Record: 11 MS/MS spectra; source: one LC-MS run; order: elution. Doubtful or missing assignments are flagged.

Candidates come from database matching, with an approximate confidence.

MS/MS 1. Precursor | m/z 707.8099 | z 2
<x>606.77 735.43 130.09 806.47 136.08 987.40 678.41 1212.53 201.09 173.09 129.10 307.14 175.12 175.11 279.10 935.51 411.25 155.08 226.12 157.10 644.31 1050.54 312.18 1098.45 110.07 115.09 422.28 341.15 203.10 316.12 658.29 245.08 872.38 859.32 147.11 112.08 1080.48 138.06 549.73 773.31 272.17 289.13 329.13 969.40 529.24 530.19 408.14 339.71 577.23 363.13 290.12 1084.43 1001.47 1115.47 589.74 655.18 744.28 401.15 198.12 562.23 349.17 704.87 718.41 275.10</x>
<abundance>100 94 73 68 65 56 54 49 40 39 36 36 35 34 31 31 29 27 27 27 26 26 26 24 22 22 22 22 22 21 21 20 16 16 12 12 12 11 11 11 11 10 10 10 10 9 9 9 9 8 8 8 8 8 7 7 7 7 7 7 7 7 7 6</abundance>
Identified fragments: 147.11 y1, 307.14 y2, 658.29 y5, 773.31 y6, 872.38 y7, 987.40 y8, 1115.47 y9, 1212.53 y10, 606.77 y10++, 203.10 b2, 129.10 y1-H2O, 130.09 y1-NH3, 289.13 y2-H2O, 290.12 y2-NH3, 969.40 y8-H2O, 1098.45 y9-NH3, 549.73 y9-NH3++, 175.11 a2, 341.15 internal-PQD
Candidate peptides:
#1 TTPQDVDESIC(+57.02)K plus a sodium ion in place of a proton (+21.982 Da), site not determined (0.90)

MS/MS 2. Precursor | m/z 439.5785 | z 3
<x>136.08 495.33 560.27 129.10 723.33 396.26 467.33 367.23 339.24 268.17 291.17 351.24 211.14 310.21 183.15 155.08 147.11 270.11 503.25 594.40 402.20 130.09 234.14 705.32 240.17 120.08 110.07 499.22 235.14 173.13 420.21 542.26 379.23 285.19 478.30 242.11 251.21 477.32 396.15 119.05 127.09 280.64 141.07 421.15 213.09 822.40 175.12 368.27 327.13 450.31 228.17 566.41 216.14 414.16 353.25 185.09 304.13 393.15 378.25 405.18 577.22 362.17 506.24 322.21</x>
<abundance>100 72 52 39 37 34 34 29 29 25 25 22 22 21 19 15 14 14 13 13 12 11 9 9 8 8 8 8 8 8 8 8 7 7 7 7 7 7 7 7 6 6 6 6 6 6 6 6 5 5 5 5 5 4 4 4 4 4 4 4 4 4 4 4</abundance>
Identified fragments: 147.11 y1, 234.14 y2, 291.17 y3, 420.21 y4, 503.25 y5, 560.27 y6, 280.64 y6++, 723.33 y7, 362.17 y7++, 822.40 y8, 396.26 b4, 495.33 b5, 594.40 b6, 379.23 b7++, 129.10 y1-H2O, 130.09 y1-NH3, 216.14 y2-H2O, 402.20 y4-H2O, 542.26 y6-H2O, 705.32 y7-H2O, 378.25 b4-H2O, 477.32 b5-H2O, 478.30 b5-NH3, 368.27 a4, 467.33 a5, 566.41 a6, 127.09 internal-GP-CO, 141.07 internal-GT(-18.01), 155.08 internal-GP, 183.15 internal-PL-CO, 185.09 internal-T(-18.01)E-CO, 211.14 internal-PL, 213.09 internal-T(-18.01)E, 268.17 internal-GPL, 270.11 internal-GT(-18.01)E, 304.13 internal-YGT(-18.01), 310.21 internal-PLV, 327.13 internal-GT(-18.01)EG, 367.23 internal-GPLV, 136.08 immonium Y
Candidate peptides:
#1 KGPLVVYGT(-18.01)EGSK (0.85)
Matched intensity: 80%; Cleavages seen: 9 of 12; Residues the ladder does not order: K1-L4

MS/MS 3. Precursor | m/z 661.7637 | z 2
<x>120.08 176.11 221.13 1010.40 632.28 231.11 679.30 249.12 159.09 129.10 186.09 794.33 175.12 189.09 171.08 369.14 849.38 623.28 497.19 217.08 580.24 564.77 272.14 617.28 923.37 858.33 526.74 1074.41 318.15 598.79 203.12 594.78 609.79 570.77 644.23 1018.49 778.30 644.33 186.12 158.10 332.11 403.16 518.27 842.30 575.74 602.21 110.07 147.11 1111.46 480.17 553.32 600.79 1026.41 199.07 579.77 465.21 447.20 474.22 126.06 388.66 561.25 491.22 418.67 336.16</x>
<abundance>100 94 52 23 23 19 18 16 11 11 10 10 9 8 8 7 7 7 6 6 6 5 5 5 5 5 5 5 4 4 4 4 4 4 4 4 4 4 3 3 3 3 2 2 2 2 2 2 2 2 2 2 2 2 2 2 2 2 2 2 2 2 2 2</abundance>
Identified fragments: 369.14 y3, 497.19 y4, 644.23 y5, 858.33 y7, 1074.41 y9, 249.12 b2, 679.30 b6, 480.17 y4-NH3, 580.24 y5-CH4SO, 794.33 y7-CH4SO, 923.37 y8-CH4SO, 231.11 b2-H2O, 318.15 b3-H2O, 221.13 a2, 171.08 internal-TS-H2O, 189.09 internal-TS, 199.07 internal-SE-H2O, 217.08 internal-SE, 332.11 internal-SED, 120.08 immonium F
Candidate peptides:
#1 FTSEDVM(+15.99)QNVD and a sodium ion in place of a proton (+21.982 Da), position not fixed by the fragments (0.90)

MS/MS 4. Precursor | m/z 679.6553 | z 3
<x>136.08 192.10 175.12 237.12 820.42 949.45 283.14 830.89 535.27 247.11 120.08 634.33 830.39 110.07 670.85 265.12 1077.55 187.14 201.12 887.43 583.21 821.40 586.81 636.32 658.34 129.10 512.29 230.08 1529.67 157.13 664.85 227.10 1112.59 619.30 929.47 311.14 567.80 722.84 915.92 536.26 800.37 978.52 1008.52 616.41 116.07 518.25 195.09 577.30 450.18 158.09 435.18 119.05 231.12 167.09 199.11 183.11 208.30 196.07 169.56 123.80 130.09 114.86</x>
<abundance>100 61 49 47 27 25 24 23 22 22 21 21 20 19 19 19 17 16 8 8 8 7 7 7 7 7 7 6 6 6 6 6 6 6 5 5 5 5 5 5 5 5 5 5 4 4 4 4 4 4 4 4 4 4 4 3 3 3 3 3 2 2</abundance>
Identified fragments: 175.12 y1, 535.27 y4, 634.33 y5, 820.42 y6, 949.45 y7, 1077.55 y8, 636.32 y10++, 830.39 y14++, 265.12 b2, 158.09 y1-NH3, 247.11 b2-H2O, 237.12 a2, 167.09 internal-GH-CO, 183.11 internal-IS-H2O, 195.09 internal-GH, 201.12 internal-IS, 110.07 immonium H, 136.08 immonium Y, 830.89 y14++ isotope
Candidate peptides:
#1 YTISEGDGHKEWVSC(+71.04)VR (0.70)

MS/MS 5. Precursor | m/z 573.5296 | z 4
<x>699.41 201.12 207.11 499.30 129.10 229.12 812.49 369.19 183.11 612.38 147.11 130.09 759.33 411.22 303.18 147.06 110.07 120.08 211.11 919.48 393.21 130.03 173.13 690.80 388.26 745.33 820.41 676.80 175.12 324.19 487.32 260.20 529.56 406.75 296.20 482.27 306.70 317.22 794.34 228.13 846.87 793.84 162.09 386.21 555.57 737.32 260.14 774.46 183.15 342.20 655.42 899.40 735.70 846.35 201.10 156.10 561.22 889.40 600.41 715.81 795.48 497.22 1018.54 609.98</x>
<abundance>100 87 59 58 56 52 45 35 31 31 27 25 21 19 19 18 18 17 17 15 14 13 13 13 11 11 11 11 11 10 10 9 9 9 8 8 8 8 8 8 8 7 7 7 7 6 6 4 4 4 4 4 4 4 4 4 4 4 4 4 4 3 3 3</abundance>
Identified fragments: 147.11 y1, 260.20 y2, 317.22 y3, 388.26 y4, 487.32 y5, 600.41 y6, 774.46 y7, 690.80 b12++, 759.33 b13++, 846.35 b14++, 129.10 y1-H2O, 130.09 y1-NH3, 207.11 a2, 228.13 internal-VAG, 369.19 internal-DRP, 110.07 immonium H, 120.08 immonium F
Candidate peptides:
#1 SFDDGNRDRPYGHC(+71.04)LVAGLK (0.40)

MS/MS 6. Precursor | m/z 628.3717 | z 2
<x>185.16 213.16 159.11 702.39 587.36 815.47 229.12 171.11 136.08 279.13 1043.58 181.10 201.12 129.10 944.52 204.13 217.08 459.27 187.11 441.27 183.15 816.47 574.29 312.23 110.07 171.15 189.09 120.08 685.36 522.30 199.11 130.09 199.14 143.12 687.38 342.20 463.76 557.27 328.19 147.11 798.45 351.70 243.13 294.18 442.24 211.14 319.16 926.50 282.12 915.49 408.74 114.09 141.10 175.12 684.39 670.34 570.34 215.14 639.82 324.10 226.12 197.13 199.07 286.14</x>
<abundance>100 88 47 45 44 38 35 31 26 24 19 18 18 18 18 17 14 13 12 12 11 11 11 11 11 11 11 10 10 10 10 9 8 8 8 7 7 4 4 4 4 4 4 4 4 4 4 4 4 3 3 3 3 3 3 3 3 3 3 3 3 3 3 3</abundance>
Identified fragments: 147.11 y1, 587.36 y5, 294.18 y5++, 702.39 y6, 351.70 y6++, 815.47 y7, 944.52 y8, 1043.58 y9, 522.30 y9++, 213.16 b2, 312.23 b3, 441.27 b4, 129.10 y1-H2O, 130.09 y1-NH3, 570.34 y5-NH3, 685.36 y6-NH3, 798.45 y7-NH3, 926.50 y8-H2O, 463.76 y8-H2O++, 185.16 a2, 171.15 internal-VV-CO, 199.14 internal-VV, 201.12 internal-VE-CO, 215.14 internal-EL-CO, 229.12 internal-VE, 243.13 internal-EL, 328.19 internal-VVE, 342.20 internal-VEL, 442.24 internal-LN(+0.98)GR
Candidate peptides:
#1 IVVELN(+0.98)GRLNK (0.99)
Matched intensity: 61%; Cleavages seen: 6 of 10; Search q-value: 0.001; Residues the ladder does not order: I1-V2, G7-N10

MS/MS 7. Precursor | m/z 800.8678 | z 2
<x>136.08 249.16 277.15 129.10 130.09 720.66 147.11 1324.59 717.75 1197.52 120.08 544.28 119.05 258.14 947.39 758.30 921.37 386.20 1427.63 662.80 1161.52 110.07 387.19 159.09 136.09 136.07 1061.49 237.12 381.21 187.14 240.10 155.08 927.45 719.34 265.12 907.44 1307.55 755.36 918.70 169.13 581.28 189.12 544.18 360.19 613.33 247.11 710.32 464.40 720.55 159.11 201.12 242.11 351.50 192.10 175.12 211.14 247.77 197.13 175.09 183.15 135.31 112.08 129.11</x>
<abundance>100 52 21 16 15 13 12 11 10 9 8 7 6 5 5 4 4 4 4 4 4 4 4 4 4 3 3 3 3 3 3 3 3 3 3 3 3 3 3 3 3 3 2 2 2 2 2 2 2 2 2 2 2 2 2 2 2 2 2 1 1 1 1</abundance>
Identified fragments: 147.11 y1, 947.39 y7, 1161.52 y9, 1324.59 y10, 662.80 y10++, 719.34 y11++, 277.15 b2, 1197.52 b9, 129.10 y1-H2O, 130.09 y1-NH3, 258.14 y2-H2O, 386.20 y3-H2O, 387.19 y3-NH3, 1307.55 y10-NH3, 249.16 a2, 237.12 internal-YT-CO, 247.11 internal-YT-H2O, 265.12 internal-YT, 544.18 internal-C(+57.02)VFD(+21.98), 120.08 immonium F, 136.08 immonium Y
Candidate peptides:
#1 YLYTLC(+57.02)VFDQEK with a sodium ion in place of a proton (+21.982 Da); the site is not settled (0.90)

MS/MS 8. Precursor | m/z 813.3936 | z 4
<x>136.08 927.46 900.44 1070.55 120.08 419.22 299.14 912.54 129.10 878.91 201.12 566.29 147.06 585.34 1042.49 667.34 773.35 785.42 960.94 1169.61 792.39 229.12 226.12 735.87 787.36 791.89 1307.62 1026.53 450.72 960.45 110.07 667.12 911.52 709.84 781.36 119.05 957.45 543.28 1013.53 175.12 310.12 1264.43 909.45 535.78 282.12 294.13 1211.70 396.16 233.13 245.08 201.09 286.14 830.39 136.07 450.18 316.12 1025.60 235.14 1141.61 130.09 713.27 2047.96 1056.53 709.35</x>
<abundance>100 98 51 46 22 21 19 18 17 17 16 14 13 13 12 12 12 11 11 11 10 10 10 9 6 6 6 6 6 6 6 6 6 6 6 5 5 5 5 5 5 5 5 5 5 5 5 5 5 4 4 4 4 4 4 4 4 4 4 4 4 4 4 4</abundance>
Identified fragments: no ion series assigned
Candidate peptides: unknown

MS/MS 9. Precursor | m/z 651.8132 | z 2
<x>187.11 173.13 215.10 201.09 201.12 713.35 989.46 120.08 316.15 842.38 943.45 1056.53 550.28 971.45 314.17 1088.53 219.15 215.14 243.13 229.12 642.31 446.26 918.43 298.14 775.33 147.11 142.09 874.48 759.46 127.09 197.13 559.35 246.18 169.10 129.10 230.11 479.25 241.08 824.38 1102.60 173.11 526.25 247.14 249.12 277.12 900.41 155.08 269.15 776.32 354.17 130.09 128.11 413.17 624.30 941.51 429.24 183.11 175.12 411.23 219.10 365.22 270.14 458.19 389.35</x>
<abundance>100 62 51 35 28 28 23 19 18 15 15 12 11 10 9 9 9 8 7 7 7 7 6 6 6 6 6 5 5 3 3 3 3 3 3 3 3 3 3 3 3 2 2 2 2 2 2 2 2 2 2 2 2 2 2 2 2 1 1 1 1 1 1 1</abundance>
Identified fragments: 241.08 y2, 354.17 y3, 550.28 y5, 713.35 y6, 842.38 y7, 989.46 y8, 1088.53 y9, 215.10 b2, 314.17 b3, 824.38 y7-H2O, 971.45 y8-H2O, 187.11 a2, 197.13 internal-PV, 219.15 internal-VF-CO, 247.14 internal-VF, 249.12 internal-FE-CO, 277.12 internal-FE, 120.08 immonium F
Candidate peptides:
#1 DVVFEYPVIEA plus a sodium ion in place of a proton (+21.982 Da), site not determined (0.90)

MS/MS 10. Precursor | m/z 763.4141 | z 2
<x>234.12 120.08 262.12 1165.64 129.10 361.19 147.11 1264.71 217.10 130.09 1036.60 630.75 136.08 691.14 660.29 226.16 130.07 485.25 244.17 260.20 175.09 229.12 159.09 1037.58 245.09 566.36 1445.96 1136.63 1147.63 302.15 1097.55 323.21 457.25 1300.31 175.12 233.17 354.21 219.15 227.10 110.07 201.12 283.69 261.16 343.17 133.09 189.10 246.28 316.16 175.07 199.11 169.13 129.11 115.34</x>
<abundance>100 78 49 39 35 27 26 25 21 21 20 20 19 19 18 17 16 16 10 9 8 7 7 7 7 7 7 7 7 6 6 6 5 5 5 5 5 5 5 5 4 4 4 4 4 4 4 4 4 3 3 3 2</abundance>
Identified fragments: 147.11 y1, 260.20 y2, 1036.60 y9, 1165.64 y10, 1264.71 y11, 262.12 b2, 361.19 b3, 129.10 y1-H2O, 130.09 y1-NH3, 1147.63 y10-H2O, 245.09 b2-NH3, 343.17 b3-H2O, 234.12 a2, 201.12 internal-VE-CO, 229.12 internal-VE, 120.08 immonium F
Candidate peptides:
#1 NFVETIELQIGLK with a sodium ion in place of a proton (+21.982 Da); the site is not settled (0.40)

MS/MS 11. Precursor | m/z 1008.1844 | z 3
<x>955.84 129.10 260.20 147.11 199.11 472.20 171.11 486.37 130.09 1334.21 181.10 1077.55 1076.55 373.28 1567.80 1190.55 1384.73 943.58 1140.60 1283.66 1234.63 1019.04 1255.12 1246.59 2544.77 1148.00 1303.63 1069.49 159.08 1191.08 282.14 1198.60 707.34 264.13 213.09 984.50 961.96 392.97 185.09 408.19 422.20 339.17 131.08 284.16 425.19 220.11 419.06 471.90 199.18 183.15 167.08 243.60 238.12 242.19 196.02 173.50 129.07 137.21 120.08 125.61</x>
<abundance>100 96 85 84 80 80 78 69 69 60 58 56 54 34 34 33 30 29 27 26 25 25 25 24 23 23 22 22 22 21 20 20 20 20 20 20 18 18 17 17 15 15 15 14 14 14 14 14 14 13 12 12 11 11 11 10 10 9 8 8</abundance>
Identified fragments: 147.11 y1, 260.20 y2, 373.28 y3, 486.37 y4, 943.58 y8, 1567.80 y14, 1019.04 y19++, 1076.55 y20++, 1140.60 y21++, 984.50 y28+++, 159.08 b2, 129.10 y1-H2O, 130.09 y1-NH3, 242.19 y2-H2O, 238.12 b3-H2O, 339.17 b4-H2O, 131.08 a2, 472.20 internal-PTTGD
Candidate peptides:
#1 ASPTTGDIKDILGSVGAETEDSQIELLLK + a sodium ion in place of a proton (+21.982 Da) (site open) (0.40)

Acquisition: Derived from Arabidopsis thaliana. Sample conditions: material: seedlings, 3 days old; strain: Col-0; genotype: pACTIN2::FLAG-eL18y transgenic; extract: anti-FLAG immunoprecipitate; method: in-gel digest, nanoLC-MS/MS Q Exactive. The proteins were cleaved with trypsin. How were the ions fragmented? By HCD.